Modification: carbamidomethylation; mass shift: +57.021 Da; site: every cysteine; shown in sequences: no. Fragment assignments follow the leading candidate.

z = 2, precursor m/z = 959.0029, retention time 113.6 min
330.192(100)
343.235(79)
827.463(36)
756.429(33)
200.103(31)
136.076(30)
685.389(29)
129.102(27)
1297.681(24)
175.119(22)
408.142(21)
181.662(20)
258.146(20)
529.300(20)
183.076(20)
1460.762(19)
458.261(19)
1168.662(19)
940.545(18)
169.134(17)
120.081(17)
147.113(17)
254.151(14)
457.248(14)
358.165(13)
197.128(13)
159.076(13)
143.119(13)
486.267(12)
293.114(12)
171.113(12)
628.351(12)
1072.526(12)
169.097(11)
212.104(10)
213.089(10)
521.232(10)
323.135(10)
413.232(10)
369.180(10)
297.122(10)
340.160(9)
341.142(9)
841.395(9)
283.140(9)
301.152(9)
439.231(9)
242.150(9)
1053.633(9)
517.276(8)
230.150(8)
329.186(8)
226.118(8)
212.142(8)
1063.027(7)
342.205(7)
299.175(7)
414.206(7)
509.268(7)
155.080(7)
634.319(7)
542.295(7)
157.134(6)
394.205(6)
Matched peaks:
129.102: y1-H2O
136.076: Imm-Y
143.119: VA-CO internal
147.113: y1
159.076: TG internal
169.134: PV-CO internal
171.113: VA internal
183.076: b2-NH3
197.128: PV internal
200.103: b2
213.089: DP internal
258.146: TGV internal
283.140: b3-H2O
293.114: YE internal
299.175: AAGV internal
301.152: b3
340.160: b4-H2O
341.142: b4-NH3
342.205: DLL internal
343.235: y3
408.142: YED internal
439.231: b5-H2O
457.248: b5
458.261: y4
529.300: y5
685.389: y7
756.429: y8
827.463: y9
940.545: y10
1053.633: y11
1072.526: b10-H2O
1168.662: y12
1460.762: y14
Rank 1: AQTGVYEDLLAAGVADPVK (confidence 99%)
Elemental formula: C85H137N21O29
Precursor mass error: +1.1 ppm
Intensity explained: 60%
Bond coverage: 13 of 18
Source protein: Chaperonin GroEL 2 (groEL2, P9WPE7)
Measured neutral mass: 1915.991 Da
Cleavage: one end was not made by the enzyme
Residues the ladder does not order: A1-Q2, G4-V5, Y6-E7, G13-V14, P17-V18

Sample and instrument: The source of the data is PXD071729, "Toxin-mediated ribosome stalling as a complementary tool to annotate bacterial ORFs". The sample is from Mycobacterium tuberculosis H37Rv. The digest was prepared with trypsin. What were the spectra measured on? Orbitrap Eclipse.